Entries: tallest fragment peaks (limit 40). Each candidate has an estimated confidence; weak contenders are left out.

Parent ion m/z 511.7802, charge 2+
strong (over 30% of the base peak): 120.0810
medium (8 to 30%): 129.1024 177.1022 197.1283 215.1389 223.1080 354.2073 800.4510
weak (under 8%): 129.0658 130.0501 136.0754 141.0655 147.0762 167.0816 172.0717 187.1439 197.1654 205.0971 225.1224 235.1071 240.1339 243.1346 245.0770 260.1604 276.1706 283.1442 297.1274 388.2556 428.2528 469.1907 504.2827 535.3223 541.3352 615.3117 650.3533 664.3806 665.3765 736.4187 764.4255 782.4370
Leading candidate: KLDALTTGFG
Confidence: 65%
Close rivals: none
Assignments:
- 120.0810: immonium F
- 205.0971: y2-18
- 223.1080: y2
- 428.2528: b4
- 541.3352: b5
- 782.4370: b8-18
- 800.4510: b8

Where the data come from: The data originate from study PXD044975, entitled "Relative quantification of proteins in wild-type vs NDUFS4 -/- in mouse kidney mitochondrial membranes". Organism: Mus musculus. Recorded for this sample: material: kidney mitochondrial membranes; genotype: Ndufs4 knockout (-/-); health: Leigh syndrome model; time: age 4-5 weeks. Digest: trypsin. Spectra were recorded on Q Exactive HF using HCD fragmentation.